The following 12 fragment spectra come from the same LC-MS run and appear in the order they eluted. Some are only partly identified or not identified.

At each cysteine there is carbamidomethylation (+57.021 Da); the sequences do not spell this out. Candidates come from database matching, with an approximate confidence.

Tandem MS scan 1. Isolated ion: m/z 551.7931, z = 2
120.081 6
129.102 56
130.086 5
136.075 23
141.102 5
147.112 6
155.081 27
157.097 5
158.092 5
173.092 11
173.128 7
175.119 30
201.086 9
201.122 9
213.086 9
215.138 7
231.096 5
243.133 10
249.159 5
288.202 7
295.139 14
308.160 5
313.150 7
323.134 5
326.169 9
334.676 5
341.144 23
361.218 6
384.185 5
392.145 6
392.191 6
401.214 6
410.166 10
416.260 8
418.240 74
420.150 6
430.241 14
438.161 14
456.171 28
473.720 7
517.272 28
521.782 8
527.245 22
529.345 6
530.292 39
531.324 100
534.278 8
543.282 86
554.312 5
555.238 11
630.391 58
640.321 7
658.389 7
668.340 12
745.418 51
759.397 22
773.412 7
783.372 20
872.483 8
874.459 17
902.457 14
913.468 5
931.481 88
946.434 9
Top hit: [Carbamyl]-KGEDVLGSVR
Chance of being right: 0.99
Could also be: nothing close
Fragment ions:
* 175.119 = y1
* 361.218 = y3
* 418.240 = y4
* 531.324 = y5
* 630.391 = y6
* 745.418 = y7
* 874.459 = y8
* 931.481 = y9
* 158.092 = y1-NH3
* 401.214 = y4-NH3
* 913.468 = y9-H2O
* 341.144 = b3-NH3
* 456.171 = b4-NH3
* 555.238 = b5-NH3
* 543.282 = precursor-NH3^2

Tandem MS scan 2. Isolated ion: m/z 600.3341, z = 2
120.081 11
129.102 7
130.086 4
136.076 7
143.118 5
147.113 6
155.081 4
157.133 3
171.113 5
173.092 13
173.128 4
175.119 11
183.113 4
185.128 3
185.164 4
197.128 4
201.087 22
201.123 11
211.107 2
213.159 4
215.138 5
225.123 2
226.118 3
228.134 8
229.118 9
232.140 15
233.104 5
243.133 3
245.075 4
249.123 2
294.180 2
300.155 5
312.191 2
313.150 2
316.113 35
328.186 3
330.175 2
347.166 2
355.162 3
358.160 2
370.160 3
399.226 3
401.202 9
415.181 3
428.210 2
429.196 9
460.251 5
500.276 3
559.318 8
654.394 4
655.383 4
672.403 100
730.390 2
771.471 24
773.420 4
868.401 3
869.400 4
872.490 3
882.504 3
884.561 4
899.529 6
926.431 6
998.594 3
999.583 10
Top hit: AEVQ[Deamidated]VLVLDGR
Chance of being right: 0.70
Could also be: AEVQVLVLDGR as its M+1 isotope (0.30)
The extra dalton could be deamidation or an isotope peak.
Fragment ions, assuming the first:
* 175.119 = y1
* 232.140 = y2
* 347.166 = y3
* 460.251 = y4
* 559.318 = y5
* 672.403 = y6
* 771.471 = y7
* 999.583 = y9
* 201.087 = b2
* 300.155 = b3
* 429.196 = b4
* 654.394 = y6-H2O
* 882.504 = y8-H2O
* 173.092 = a2
* 401.202 = a4
* 185.164 = VL-CO internal
* 201.123 = EV-CO internal
* 211.107 = EV-H2O internal
* 213.159 = VL internal
* 229.118 = EV internal
* 328.186 = VQ[Deamidated]V internal
* 358.160 = EVQ[Deamidated] internal

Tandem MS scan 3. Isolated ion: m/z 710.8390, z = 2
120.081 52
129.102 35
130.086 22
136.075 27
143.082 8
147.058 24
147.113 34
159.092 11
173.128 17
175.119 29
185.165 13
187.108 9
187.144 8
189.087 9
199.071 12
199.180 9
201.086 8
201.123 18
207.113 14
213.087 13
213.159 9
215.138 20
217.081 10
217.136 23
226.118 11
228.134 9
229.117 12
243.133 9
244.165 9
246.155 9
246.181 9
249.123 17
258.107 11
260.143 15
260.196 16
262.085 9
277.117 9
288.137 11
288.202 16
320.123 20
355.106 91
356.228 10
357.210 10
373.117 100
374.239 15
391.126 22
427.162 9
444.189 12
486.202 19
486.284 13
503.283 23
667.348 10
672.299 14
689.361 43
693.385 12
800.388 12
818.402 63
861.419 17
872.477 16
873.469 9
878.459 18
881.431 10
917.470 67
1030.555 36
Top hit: [Carbamyl]-ESMLVEWEQVK
Chance of being right: 0.99
Could also be: nothing close
Fragment ions:
* 147.113 = y1
* 246.181 = y2
* 374.239 = y3
* 503.283 = y4
* 689.361 = y5
* 818.402 = y6
* 917.470 = y7
* 1030.555 = y8
* 391.126 = b3
* 129.102 = y1-H2O
* 130.086 = y1-NH3
* 356.228 = y3-H2O
* 357.210 = y3-NH3
* 800.388 = y6-H2O
* 373.117 = b3-H2O
* 486.202 = b4-H2O
* 444.189 = WEQ internal
* 159.092 = immonium W

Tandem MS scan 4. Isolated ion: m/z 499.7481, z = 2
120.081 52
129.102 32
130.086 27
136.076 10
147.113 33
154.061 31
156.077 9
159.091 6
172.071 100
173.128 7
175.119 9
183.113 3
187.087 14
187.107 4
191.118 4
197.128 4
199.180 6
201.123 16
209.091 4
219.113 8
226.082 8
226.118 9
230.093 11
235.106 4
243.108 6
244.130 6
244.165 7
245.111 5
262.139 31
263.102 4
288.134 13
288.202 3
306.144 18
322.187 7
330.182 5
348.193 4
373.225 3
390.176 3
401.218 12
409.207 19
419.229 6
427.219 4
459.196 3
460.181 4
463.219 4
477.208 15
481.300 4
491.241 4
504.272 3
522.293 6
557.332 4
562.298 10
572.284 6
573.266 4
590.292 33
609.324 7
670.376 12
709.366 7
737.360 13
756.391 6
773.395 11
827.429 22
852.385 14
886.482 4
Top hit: [Acetyl]-EAFSLFDK
Chance of being right: 0.90
Could also be: nothing close
Fragment ions:
* 147.113 = y1
* 262.139 = y2
* 409.207 = y3
* 522.293 = y4
* 609.324 = y5
* 756.391 = y6
* 827.429 = y7
* 852.385 = b7
* 129.102 = y1-H2O
* 130.086 = y1-NH3
* 244.130 = y2-H2O
* 245.111 = y2-NH3
* 288.134 = AFS-H2O internal
* 306.144 = AFS internal
* 330.182 = FSL-H2O internal
* 348.193 = FSL internal
* 419.229 = AFSL internal
* 463.219 = SLFD internal
* 120.081 = immonium F

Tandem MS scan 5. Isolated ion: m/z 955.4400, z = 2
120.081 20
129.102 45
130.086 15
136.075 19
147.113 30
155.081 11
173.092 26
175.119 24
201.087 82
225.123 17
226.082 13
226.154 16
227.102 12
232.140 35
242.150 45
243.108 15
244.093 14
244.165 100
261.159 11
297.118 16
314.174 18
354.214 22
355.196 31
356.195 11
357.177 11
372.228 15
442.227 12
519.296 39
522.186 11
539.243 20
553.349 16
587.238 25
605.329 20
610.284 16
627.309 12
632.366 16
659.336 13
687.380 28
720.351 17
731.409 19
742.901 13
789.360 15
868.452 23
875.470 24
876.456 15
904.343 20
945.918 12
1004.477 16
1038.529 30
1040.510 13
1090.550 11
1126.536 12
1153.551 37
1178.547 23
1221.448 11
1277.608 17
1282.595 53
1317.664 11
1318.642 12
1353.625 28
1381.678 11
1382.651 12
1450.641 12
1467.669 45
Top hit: AEIQNAEDYNEIFQPK as its M+1 isotope
Chance of being right: 0.90
Could also be: nothing close
Fragment ions:
* 147.113 = y1
* 244.165 = y2
* 372.228 = y3
* 519.296 = y4
* 632.366 = y5
* 875.470 = y7
* 1038.529 = y8
* 1153.551 = y9
* 1282.595 = y10
* 1353.625 = y11
* 1467.669 = y12
* 201.087 = b2
* 314.174 = b3
* 442.227 = b4
* 627.309 = b6
* 129.102 = y1-H2O
* 130.086 = y1-NH3
* 226.154 = y2-H2O
* 354.214 = y3-H2O
* 355.196 = y3-NH3
* 1450.641 = y12-NH3
* 789.360 = y13-H2O^2
* 539.243 = b5-NH3
* 610.284 = b6-NH3
* 173.092 = a2
* 226.082 = NE-H2O internal
* 242.150 = IQ internal
* 243.108 = QN internal
* 244.093 = NE internal
* 261.159 = IF internal
* 356.195 = IQN internal
* 357.177 = NEI internal
* 522.186 = EDYN internal
* 120.081 = immonium F
* 136.075 = immonium Y

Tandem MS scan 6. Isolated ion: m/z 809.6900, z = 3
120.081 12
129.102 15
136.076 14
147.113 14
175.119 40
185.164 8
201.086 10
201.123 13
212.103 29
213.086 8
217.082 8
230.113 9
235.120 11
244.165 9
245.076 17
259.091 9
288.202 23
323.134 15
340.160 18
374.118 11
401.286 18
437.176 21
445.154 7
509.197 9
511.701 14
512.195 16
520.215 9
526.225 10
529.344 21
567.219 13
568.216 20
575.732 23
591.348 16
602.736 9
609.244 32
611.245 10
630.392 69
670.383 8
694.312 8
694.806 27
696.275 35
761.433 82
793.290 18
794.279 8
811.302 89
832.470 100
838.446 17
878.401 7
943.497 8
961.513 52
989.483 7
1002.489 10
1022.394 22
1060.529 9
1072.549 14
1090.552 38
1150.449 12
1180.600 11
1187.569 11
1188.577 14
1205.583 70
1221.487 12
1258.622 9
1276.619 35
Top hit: DSPHMQDPNQADEEAMTQIIR as its M+1 isotope
Chance of being right: 0.90
Could also be: nothing close
Fragment ions:
* 175.119 = y1
* 288.202 = y2
* 401.286 = y3
* 529.344 = y4
* 630.392 = y5
* 761.433 = y6
* 832.470 = y7
* 961.513 = y8
* 1090.552 = y9
* 1205.583 = y10
* 1276.619 = y11
* 437.176 = b4
* 568.216 = b5
* 696.275 = b6
* 811.302 = b7
* 1022.394 = b9
* 511.701 = b9^2
* 1150.449 = b10
* 575.732 = b10^2
* 1221.487 = b11
* 611.245 = b11^2
* 943.497 = y8-H2O
* 1072.549 = y9-H2O
* 1187.569 = y10-H2O
* 793.290 = b7-H2O
* 794.279 = b7-NH3
* 567.219 = b10-NH3^2
* 602.736 = b11-NH3^2
* 201.086 = EA internal
* 212.103 = PN internal
* 213.086 = DP internal
* 217.082 = DE-CO internal
* 230.113 = TQ internal
* 235.120 = PH internal
* 245.076 = DE internal
* 259.091 = EE internal
* 340.160 = PNQ internal
* 374.118 = DEE internal
* 445.154 = ADEE internal
* 512.195 = HMQD internal
* 526.225 = PNQAD internal
* 609.244 = PHMQD internal
* 1188.577 = y10-H2O isotope

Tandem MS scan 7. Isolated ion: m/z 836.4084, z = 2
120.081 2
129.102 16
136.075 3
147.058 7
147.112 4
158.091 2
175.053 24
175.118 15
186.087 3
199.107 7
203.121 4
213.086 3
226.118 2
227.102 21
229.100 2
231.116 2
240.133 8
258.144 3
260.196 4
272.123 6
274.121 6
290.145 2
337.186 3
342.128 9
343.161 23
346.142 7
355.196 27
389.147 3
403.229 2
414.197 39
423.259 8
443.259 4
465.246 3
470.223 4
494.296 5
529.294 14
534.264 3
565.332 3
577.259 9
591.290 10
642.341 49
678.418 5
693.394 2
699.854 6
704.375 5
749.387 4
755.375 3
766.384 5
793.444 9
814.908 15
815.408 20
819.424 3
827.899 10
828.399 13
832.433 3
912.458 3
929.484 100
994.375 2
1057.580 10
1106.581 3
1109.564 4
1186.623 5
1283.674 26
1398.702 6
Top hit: [Carbamyl]-MVDPEKPQLGMIDR
Chance of being right: 0.99
Could also be: nothing close
Fragment ions:
* 175.118 = y1
* 290.145 = y2
* 403.229 = y3
* 534.264 = y4
* 591.290 = y5
* 704.375 = y6
* 832.433 = y7
* 929.484 = y8
* 465.246 = y8^2
* 1057.580 = y9
* 529.294 = y9^2
* 1186.623 = y10
* 1283.674 = y11
* 642.341 = y11^2
* 1398.702 = y12
* 699.854 = y12^2
* 749.387 = y13^2
* 175.053 = b1
* 274.121 = b2
* 389.147 = b3
* 158.091 = y1-NH3
* 815.408 = y7-NH3
* 912.458 = y8-NH3
* 147.058 = a1
* 827.899 = precursor-NH3^2
* 199.107 = PE-CO internal
* 213.086 = DP internal
* 226.118 = PQ internal
* 227.102 = PE internal
* 240.133 = EK-H2O internal
* 258.144 = EK internal
* 337.186 = PEK-H2O internal
* 342.128 = DPE internal
* 355.196 = PEK internal
* 470.223 = DPEK internal
* 693.394 = PEKPQL internal
* 828.399 = precursor-NH3^2 isotope

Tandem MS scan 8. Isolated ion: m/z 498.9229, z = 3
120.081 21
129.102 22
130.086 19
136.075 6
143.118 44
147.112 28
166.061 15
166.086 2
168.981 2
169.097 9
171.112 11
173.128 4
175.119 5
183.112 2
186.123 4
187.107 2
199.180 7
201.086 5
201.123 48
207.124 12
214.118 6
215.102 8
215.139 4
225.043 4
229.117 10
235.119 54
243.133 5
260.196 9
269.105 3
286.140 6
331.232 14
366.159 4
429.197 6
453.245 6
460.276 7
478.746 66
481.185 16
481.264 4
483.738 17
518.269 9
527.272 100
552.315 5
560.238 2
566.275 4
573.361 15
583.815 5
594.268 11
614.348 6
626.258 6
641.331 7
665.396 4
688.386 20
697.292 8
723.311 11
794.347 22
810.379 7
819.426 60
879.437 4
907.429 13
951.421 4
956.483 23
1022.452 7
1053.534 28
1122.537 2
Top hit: [Carbamyl]-AVDIPHMDIEALK
Chance of being right: 0.99
Could also be: nothing close
Fragment ions:
* 147.112 = y1
* 260.196 = y2
* 331.232 = y3
* 460.276 = y4
* 573.361 = y5
* 688.386 = y6
* 819.426 = y7
* 956.483 = y8
* 478.746 = y8^2
* 1053.534 = y9
* 527.272 = y9^2
* 583.815 = y10^2
* 641.331 = y11^2
* 214.118 = b2
* 129.102 = y1-H2O
* 130.086 = y1-NH3
* 518.269 = y9-H2O^2
* 186.123 = a2
* 187.107 = VD-CO internal
* 201.086 = EA internal
* 201.123 = DI-CO internal
* 207.124 = PH-CO internal
* 215.102 = VD internal
* 215.139 = IE-CO internal
* 229.117 = DI internal
* 235.119 = PH internal
* 243.133 = IE internal
* 269.105 = HM internal
* 366.159 = PHM internal
* 429.197 = DIEA internal
* 481.185 = PHMD internal
* 594.268 = PHMDI internal
* 723.311 = PHMDIE internal

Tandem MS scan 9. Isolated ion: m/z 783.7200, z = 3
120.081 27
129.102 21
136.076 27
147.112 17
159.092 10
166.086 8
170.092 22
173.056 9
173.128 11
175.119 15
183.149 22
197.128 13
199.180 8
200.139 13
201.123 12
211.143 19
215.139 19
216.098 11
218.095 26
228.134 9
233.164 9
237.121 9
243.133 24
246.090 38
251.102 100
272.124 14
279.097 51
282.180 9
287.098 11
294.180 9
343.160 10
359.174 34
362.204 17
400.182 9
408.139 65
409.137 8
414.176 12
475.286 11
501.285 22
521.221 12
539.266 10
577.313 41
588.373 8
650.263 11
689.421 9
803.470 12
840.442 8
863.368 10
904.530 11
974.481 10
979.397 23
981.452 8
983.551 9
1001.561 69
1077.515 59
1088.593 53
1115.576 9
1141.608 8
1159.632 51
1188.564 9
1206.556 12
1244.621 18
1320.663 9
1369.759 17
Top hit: DYEIESQNPLASPTNTLLGSAK as its M+1 isotope
Chance of being right: 0.90
Could also be: nothing close
Fragment ions:
* 147.112 = y1
* 362.204 = y4
* 475.286 = y5
* 588.373 = y6
* 689.421 = y7
* 803.470 = y8
* 1001.561 = y10
* 501.285 = y10^2
* 1088.593 = y11
* 1159.632 = y12
* 1369.759 = y14
* 279.097 = b2
* 408.139 = b3
* 521.221 = b4
* 650.263 = b5
* 979.397 = b8
* 129.102 = y1-H2O
* 200.139 = y2-H2O
* 201.123 = y2-NH3
* 983.551 = y10-H2O
* 1141.608 = y12-H2O
* 251.102 = a2
* 183.149 = PL-CO internal
* 197.128 = TL-H2O internal
* 211.143 = PL internal
* 215.139 = TL internal
* 216.098 = SQ internal
* 243.133 = EI internal
* 282.180 = PLA internal
* 400.182 = SPTN internal
* 136.076 = immonium Y

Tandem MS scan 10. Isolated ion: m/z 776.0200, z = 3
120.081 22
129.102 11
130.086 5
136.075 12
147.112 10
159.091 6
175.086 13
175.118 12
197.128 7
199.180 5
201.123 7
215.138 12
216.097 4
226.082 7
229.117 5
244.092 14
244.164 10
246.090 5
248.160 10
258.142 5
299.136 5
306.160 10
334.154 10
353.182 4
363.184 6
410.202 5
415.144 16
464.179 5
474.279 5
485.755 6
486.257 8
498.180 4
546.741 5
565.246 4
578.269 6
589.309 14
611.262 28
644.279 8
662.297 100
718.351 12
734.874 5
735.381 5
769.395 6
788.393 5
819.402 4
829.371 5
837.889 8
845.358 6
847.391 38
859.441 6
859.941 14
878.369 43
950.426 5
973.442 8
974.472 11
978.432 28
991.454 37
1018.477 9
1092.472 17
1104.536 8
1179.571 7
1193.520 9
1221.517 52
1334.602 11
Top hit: RGLFDEEMNEILTDPSDDTK as its M+1 isotope
Chance of being right: 0.90
Could also be: nothing close
Fragment ions:
* 147.112 = y1
* 248.160 = y2
* 363.184 = y3
* 565.246 = y5
* 662.297 = y6
* 878.369 = y8
* 991.454 = y9
* 1104.536 = y10
* 474.279 = b4
* 589.309 = b5
* 718.351 = b6
* 847.391 = b7
* 978.432 = b8
* 1092.472 = b9
* 546.741 = b9^2
* 1221.517 = b10
* 611.262 = b10^2
* 1334.602 = b11
* 129.102 = y1-H2O
* 130.086 = y1-NH3
* 973.442 = y9-H2O
* 819.402 = a7
* 1193.520 = a10
* 197.128 = LT-H2O internal
* 215.138 = LT internal
* 216.097 = NE-CO internal
* 226.082 = NE-H2O internal
* 244.092 = NE internal
* 246.090 = MN internal
* 415.144 = DPSD internal
* 120.081 = immonium F

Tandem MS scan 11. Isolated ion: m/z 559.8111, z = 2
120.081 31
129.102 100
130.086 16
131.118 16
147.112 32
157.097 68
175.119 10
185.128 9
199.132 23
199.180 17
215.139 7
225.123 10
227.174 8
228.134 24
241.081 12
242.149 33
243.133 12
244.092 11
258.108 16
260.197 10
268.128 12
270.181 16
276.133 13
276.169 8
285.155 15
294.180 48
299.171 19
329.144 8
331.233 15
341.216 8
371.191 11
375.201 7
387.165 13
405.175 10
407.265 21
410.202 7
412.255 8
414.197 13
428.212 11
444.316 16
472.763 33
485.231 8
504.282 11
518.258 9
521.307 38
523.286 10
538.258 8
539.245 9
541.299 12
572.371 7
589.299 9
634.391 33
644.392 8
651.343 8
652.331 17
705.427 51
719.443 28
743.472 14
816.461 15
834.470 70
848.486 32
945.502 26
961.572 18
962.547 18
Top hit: [Carbamyl]-LQEALNLFK
Chance of being right: 0.99
Could also be: nothing close
Fragment ions:
* 147.112 = y1
* 294.180 = y2
* 407.265 = y3
* 521.307 = y4
* 634.391 = y5
* 705.427 = y6
* 834.470 = y7
* 157.097 = b1
* 285.155 = b2
* 414.197 = b3
* 485.231 = b4
* 130.086 = y1-NH3
* 276.169 = y2-H2O
* 504.282 = y4-NH3
* 816.461 = y7-H2O
* 945.502 = y8-NH3
* 472.763 = y8-H2O^2
* 268.128 = b2-NH3
* 129.102 = a1
* 185.128 = AL internal
* 228.134 = LN internal
* 258.108 = QE internal
* 299.171 = ALN internal
* 329.144 = QEA internal
* 341.216 = LNL internal
* 375.201 = NLF internal
* 412.255 = ALNL internal
* 428.212 = EALN internal
* 120.081 = immonium F

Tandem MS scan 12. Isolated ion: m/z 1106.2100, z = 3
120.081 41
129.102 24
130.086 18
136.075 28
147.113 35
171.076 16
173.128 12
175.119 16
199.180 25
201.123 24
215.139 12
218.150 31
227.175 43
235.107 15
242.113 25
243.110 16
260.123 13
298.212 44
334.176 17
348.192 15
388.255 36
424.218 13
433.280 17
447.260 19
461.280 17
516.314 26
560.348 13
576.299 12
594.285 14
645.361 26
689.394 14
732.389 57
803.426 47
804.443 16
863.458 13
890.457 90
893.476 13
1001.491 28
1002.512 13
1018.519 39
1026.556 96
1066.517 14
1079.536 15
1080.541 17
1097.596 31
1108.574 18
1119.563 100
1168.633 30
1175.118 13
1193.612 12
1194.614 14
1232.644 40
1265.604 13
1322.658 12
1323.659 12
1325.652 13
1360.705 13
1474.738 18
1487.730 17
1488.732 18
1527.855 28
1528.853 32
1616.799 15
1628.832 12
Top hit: LLAYVEGFQEDLNTTFNQLTQSASEQGLAK as its M+1 isotope
Chance of being right: 0.50
Could also be: LLAYVEGFQEDLN[Deamidated]TTFNQLTQSASEQGLAK (0.35)
The extra dalton could be deamidation or an isotope peak.
Fragment ions, assuming the first:
* 147.113 = y1
* 218.150 = y2
* 388.255 = y4
* 516.314 = y5
* 645.361 = y6
* 732.389 = y7
* 803.426 = y8
* 890.457 = y9
* 1018.519 = y10
* 1119.563 = y11
* 1232.644 = y12
* 1360.705 = y13
* 1474.738 = y14
* 227.175 = b2
* 298.212 = b3
* 461.280 = b4
* 560.348 = b5
* 893.476 = b8
* 1265.604 = b11
* 129.102 = y1-H2O
* 130.086 = y1-NH3
* 201.123 = y2-NH3
* 1001.491 = y10-NH3
* 199.180 = a2
* 433.280 = a4
* 215.139 = LT internal
* 235.107 = AY internal
* 243.110 = NQ internal
* 334.176 = AYV internal
* 348.192 = LAY internal
* 447.260 = LAYV internal
* 120.081 = immonium F
* 136.075 = immonium Y

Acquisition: The sample derives from Homo sapiens. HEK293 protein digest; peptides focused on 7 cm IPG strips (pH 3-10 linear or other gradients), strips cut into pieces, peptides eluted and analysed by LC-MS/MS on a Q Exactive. Sample details: run type: fraction series; strain: HEK293; material: cells; dose: 250 µg peptide; fraction: 02. Protease for the digest: trypsin. The fragments were produced by HCD.